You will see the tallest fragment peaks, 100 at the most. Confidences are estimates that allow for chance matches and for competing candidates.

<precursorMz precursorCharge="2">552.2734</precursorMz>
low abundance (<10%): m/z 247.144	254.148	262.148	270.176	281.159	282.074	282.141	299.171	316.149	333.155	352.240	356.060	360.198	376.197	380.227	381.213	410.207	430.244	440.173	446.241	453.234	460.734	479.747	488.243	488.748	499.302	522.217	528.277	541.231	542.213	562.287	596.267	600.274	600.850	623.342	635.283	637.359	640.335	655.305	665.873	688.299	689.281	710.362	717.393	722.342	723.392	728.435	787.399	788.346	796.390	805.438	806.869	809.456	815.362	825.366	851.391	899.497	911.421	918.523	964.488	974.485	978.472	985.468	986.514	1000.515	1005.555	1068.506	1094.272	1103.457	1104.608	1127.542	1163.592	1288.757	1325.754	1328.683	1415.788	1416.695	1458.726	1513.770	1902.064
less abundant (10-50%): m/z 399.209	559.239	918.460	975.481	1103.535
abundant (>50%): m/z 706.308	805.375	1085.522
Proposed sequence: QGIVFC(cam)HSR
Reliability: 99%
Monoisotopic mass: 1102.5342 Da; Bonds covered: 7 of 8; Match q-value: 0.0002; Precursor neutral mass: 1102.532 Da; Order not shown by the fragments: S8-R9
What each peak is: int VF (247.144); y2 (262.148); b3-H2O (281.159); b3-NH3 (282.141); b3 (299.171); b4-H2O (380.227); b4-NH3 (381.213); y3 (399.209); y8++ (488.243); b5-NH3 (528.277); y4-H2O (541.231); y4-NH3 (542.213); y4 (559.239); y5-NH3 (689.281); y5 (706.308); y6-NH3 (788.346); y6 (805.375); b7-NH3 (825.366); b8-H2O (911.421); y7 (918.460); y8 (975.481); p (1103.535)

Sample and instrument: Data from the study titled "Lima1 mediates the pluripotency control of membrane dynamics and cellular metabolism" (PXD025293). Sample from Mus musculus. The sample: treatment: proximity-dependent biotinylation of Lima1 interactors; extract: anti-biotin antibody enrichment of biotinylated peptides. Peptides were produced with trypsin as the protease. The experiment used timsTOF Pro as its mass spectrometer. The peak lists were processed by MaxQuant, which moves fragments of known charge to their 1+ m/z.